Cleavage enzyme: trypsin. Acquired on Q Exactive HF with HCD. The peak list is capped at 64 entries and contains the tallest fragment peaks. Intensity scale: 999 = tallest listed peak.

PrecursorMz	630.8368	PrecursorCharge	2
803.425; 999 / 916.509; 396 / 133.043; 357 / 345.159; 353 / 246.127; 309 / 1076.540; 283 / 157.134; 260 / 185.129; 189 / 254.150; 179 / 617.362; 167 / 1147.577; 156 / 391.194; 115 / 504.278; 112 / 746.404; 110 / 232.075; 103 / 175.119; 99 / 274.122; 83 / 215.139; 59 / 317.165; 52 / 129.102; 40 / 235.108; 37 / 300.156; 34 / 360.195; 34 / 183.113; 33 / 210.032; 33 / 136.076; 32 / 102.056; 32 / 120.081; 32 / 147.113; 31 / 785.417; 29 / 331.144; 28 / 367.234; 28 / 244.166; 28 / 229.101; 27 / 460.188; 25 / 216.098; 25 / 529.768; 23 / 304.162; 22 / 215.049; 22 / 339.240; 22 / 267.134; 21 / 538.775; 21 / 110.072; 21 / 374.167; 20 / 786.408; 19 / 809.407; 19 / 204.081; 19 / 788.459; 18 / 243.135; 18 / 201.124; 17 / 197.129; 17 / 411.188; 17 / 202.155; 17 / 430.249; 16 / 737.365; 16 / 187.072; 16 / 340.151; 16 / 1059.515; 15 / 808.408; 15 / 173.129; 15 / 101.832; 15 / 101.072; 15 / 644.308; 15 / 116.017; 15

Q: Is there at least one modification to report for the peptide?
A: Affirmative: carbamidomethylation on C3.

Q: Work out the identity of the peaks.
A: y1+ +R = 175.119 | y2+ +E = 304.162 | y3+ +S = 391.194 | y4+ +L = 504.278 | y5+ +L = 617.362 | y6+ +E = 746.404 | y7+ +G = 803.425 | y8+ +I = 916.509 | y9+ +C(+57.02) = 1076.540 | y9++ = 538.775 | y10+ +A = 1147.577 | b2+ +IA = 185.129 | b3+ +C(+57.02) = 345.159 | b6+ +IGE = 644.308 | y3-NH3+ = 374.167 | y7-H2O+ = 785.417 | y9-NH3+ = 1059.515 | y9-H2O++ = 529.768 | a2+ = 157.134 | a3+ = 317.165 | internal LS-CO = 173.129 | internal LS-H2O = 183.113 | internal GE = 187.072 | internal LS = 201.124 | internal AC(+57.02)-CO = 204.081 | internal EL-CO = 215.139 | internal AC(+57.02) = 232.075 | internal EL = 243.135 | internal C(+57.02)I-CO = 246.127 | internal C(+57.02)I = 274.122 | internal IGE = 300.156 | internal C(+57.02)IG = 331.144 | internal C(+57.02)IGE = 460.188 | immonium E = 102.056 | immonium C(cam) = 133.043

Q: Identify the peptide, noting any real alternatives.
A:
#1 IAC(+57.02)IGELLSER | secure

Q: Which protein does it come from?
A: Triosephosphate isomerase (LOC116304410, A0A6P8IS64, Actinia tenebrosa), residues 123 to 133.

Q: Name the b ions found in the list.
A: b2, b3 and b6.

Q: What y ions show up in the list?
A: y1, y2, y3, y4, y5, y6, y7, y8, y9 and y10.

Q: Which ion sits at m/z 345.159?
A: m/z 345.159, ion b3+, the first 3 residues (IAC), charge 1+.